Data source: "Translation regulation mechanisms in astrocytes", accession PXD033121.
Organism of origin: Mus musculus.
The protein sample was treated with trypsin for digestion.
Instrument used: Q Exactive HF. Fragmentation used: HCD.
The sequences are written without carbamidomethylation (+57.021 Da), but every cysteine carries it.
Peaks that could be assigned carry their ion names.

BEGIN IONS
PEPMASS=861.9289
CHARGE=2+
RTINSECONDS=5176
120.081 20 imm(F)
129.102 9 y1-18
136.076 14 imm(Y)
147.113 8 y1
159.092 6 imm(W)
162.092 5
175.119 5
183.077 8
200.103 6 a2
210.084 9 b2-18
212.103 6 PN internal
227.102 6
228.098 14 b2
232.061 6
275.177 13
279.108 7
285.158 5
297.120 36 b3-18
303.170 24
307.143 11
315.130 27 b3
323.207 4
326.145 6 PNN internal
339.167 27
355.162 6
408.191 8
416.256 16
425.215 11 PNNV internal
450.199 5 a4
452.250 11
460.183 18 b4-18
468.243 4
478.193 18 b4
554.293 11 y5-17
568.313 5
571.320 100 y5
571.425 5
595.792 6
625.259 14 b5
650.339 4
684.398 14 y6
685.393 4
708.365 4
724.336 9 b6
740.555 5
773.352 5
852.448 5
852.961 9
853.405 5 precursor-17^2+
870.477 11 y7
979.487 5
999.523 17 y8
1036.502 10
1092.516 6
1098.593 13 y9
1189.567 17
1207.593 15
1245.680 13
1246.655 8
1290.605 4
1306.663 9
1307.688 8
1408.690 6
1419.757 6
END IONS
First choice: [Delta:H(2)C(2)]-NSSYFVEWIPNNVK
Match confidence: highly likely
Modifications: an acetaldehyde adduct on the N-terminus
Error: +1.1 ppm
Backbone bonds with an ion: 9 of 13
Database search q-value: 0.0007
Neutral mass: 1721.843 Da
Order not fixed by the main ion series: N1-S2, P10-V13